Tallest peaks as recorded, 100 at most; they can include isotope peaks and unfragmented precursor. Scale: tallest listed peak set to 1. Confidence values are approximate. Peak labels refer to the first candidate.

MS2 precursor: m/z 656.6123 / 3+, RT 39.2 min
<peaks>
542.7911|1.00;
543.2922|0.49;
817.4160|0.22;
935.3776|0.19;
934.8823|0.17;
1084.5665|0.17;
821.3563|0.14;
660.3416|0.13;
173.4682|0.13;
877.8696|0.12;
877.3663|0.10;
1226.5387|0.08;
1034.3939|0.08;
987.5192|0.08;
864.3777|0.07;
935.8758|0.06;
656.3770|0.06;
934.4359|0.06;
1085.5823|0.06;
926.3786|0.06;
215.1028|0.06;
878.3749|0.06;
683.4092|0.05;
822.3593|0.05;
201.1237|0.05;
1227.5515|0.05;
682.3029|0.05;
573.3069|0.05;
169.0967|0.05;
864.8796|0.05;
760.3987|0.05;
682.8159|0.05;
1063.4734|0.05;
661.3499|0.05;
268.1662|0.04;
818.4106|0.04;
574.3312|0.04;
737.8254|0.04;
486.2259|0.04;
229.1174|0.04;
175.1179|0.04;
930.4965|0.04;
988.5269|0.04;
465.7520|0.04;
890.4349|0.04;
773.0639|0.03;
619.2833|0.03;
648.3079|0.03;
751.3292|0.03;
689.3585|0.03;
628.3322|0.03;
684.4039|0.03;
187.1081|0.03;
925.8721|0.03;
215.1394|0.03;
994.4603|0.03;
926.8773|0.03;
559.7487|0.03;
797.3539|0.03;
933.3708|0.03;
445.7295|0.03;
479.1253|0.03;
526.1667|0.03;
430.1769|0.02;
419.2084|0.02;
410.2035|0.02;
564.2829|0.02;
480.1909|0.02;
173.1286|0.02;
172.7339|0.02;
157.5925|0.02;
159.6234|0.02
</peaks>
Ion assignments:
175.1179 y1 +R
573.3069 y5
660.3416 y6 +S
821.3563 y7 +C(cm)
934.4359 y8 +L
1063.4734 y9 +E
1226.5387 y10 +Y
682.3029 y11^2 +H
877.3663 y14^2 +C(cm)TQ
934.8823 y15^2 +D
215.1028 b2 +VD
1034.3939 b8
737.8254 y12-NH3^2
925.8721 y15-H2O^2
926.3786 y15-NH3^2
187.1081 a2
661.3499 y6 13C
822.3593 y7 13C
877.8696 y14^2 13C
878.3749 y14^2 13C2
926.8773 y15-NH3^2 13C
935.3776 y15^2 13C
935.8758 y15^2 13C2
1227.5515 y10 13C
Suggested sequence: VDC(cm)TQHYELC(cm)SGNQVR (firm)
Theoretical neutral mass: 1966.8149 Da | Mass error: +0.1 ppm | Cleavages seen: 10 of 15

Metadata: Sample species: Sus scrofa. Protease: trypsin. Run on Orbitrap Fusion.